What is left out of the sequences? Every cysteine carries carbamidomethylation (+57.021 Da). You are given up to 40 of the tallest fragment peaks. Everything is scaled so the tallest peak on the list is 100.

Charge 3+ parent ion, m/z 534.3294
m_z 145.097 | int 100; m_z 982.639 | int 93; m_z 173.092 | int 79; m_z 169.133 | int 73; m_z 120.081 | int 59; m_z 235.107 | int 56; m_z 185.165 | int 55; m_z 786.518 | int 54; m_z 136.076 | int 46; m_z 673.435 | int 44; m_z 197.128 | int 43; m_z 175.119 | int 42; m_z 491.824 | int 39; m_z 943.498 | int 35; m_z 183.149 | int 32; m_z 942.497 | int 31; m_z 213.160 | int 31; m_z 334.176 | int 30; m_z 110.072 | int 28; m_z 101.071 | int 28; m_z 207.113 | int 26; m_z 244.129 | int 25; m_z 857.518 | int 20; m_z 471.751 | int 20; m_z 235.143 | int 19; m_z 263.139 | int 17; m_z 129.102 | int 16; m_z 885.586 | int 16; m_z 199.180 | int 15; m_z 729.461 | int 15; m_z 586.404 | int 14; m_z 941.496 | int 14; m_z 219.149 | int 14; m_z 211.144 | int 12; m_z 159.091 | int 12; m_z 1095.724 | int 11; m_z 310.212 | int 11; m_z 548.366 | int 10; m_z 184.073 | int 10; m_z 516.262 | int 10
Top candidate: TAAYVLPVLSGILKR (near certain, 99%)
PTMs: none | Chemical formula: C75H129N19O19 | Calculated monoisotopic mass: 1599.9712 Da | Precursor error: -3.0 ppm | Cleavages seen: 9 of 14 | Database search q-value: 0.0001 | Protein match: ATP-dependent RNA helicase dbp-9 (dbp-9, Q7S6F3) | Position in protein: 146-160 | Taxon: Neurospora crassa | Order not fixed by the main ion series: T1-A2, Y4-V5, G11-K14
Peak labels:
175.119: y1
586.404: y5
673.435: y6
786.518: y7
885.586: y8
982.639: y9
491.824: y9++
1095.724: y10
548.366: y10++
173.092: b2
244.129: b3
145.097: a2
169.133: int PV-CO
183.149: int LP-CO
185.165: int VL-CO
197.128: int PV
207.113: int AY-CO
211.144: int LP
213.160: int VL
235.107: int AY
235.143: int YV-CO
263.139: int YV
310.212: int VLP
334.176: int AYV
136.076: immonium Y

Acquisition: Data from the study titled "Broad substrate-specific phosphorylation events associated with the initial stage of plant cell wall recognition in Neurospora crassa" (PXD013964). The biological material was derived from Neurospora crassa. Experimental condition: strain: FGSC 2489; genotype: wild type; medium: Vogel's salts, pre-grown on 2% sucrose; treatment: glucomannodextrins; dose: 2 mM; time: 2 minute. The digesting enzyme was trypsin. Acquisition was done on Q Exactive.